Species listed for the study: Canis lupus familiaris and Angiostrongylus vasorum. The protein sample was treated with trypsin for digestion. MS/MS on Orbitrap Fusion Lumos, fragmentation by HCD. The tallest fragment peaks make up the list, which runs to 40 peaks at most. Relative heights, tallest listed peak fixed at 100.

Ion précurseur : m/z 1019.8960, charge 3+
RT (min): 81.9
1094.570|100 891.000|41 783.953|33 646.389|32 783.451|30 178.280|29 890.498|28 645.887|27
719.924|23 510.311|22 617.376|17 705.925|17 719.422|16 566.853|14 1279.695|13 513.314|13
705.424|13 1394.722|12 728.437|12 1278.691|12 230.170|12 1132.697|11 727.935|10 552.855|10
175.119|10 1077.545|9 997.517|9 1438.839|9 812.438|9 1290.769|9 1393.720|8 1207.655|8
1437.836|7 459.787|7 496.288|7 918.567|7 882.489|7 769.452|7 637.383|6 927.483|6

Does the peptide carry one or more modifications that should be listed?
Yes, the peptide carries a TMT 6/10/11-plex tag on the N-terminus and a TMT 6/10/11-plex tag on K2.

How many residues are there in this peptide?
Residue count: 24.

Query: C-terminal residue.
The residue is arginine (R).

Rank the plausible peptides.
[+229.1629]-TK[+229.1629]TETITGFQVDAIPANGQNPIQR [near certain, 99%]

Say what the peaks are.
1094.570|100[y10] 891.000|41[b12²⁺ iso1] 783.953|33[b10²⁺ iso1] 646.389|32[b8²⁺ iso1] 783.451|30[b10²⁺] 178.280|29[none] 890.498|28[b12²⁺] 645.887|27[b8²⁺]
719.924|23[b9²⁺ iso1] 510.311|22[b5²⁺] 617.376|17[b7²⁺] 705.925|17[none] 719.422|16[b9²⁺] 566.853|14[b6²⁺] 1279.695|13[y12 iso1] 513.314|13[y4]
705.424|13[none] 1394.722|12[y13 iso1] 728.437|12[none] 1278.691|12[y12] 230.170|12[tag ion] 1132.697|11[b6] 727.935|10[none] 552.855|10[none]
175.119|10[y1] 1077.545|9[y10-NH3] 997.517|9[y9] 1438.839|9[b9 iso1] 812.438|9[y7] 1290.769|9[b8] 1393.720|8[y13] 1207.655|8[y11]
1437.836|7[b9] 459.787|7[b4²⁺] 496.288|7[y4-NH3] 918.567|7[b4] 882.489|7[none] 769.452|7[none] 637.383|6[none] 927.483|6[none]

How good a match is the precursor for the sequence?
Calculated m/z 1019.8960 implies an error of 0.0 ppm.

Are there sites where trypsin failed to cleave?
1, namely after K2.

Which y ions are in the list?
y1, y4, y7, y9, y10, y11, y12 and y13.